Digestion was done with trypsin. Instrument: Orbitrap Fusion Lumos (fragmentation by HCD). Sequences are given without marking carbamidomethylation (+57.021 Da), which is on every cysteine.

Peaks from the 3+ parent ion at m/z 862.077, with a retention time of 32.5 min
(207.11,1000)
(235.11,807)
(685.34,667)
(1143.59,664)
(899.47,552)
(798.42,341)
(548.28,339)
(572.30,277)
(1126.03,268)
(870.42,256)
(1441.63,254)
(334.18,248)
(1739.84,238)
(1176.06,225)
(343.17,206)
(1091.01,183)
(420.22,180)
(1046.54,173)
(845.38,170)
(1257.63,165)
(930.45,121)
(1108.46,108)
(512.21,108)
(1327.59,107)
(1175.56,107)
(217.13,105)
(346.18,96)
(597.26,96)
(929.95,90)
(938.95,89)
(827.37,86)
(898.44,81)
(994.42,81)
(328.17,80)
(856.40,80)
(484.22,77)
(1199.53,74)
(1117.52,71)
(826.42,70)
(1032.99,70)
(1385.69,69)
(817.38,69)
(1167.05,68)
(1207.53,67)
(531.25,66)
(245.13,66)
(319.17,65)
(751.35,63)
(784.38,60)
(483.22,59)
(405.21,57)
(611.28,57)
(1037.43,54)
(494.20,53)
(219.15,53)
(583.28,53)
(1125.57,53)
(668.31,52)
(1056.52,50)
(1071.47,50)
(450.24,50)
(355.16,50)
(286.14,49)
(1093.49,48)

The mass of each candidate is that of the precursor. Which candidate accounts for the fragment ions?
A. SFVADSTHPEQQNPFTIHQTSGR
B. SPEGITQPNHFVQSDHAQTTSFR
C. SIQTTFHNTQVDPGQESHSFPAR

A.

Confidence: 99%
Peak identities: 207.11 (a2) | 235.11 (b2) | 685.34 (y6) | 1143.59 (y10) | 899.47 (y8) | 798.42 (y7) | 548.28 (y5) | 572.30 (y10++) | 1126.03 (y20++) | 870.42 (y15++) | 1441.63 (b13) | 334.18 (b3) | 1739.84 (y15) | 1176.06 (y21++ M+1) | 343.17 (y6++) | 420.22 (y4) | 1046.54 (y9) | 845.38 (b8) | 1257.63 (y11) | 930.45 (y16-NH3++) | 1327.59 (b12) | 1175.56 (y21++) | 217.13 (internal-PF-CO) | 346.18 (internal-PFT) | 597.26 (internal-PEQQN) | 929.95 (y16-H2O++) | 938.95 (y16++) | 827.37 (b8-H2O) | 328.17 (internal-PFT-H2O) | 856.40 (parent-NH3+++) | 1199.53 (b11) | 1117.52 (y20-NH3++) | 1032.99 (y18++) | 1385.69 (y12) | 817.38 (a8) | 1167.05 (y21-NH3++) | 531.25 (y5-NH3) | 245.13 (internal-PF) | 319.17 (y3) | 483.22 (internal-PEQQ) | 405.21 (b4) | 1125.57 (y10-H2O) | 668.31 (y6-NH3) | 1071.47 (b10) | 450.24 (y8++) | 355.16 (internal-PEQ) | 286.14 (internal-VAD)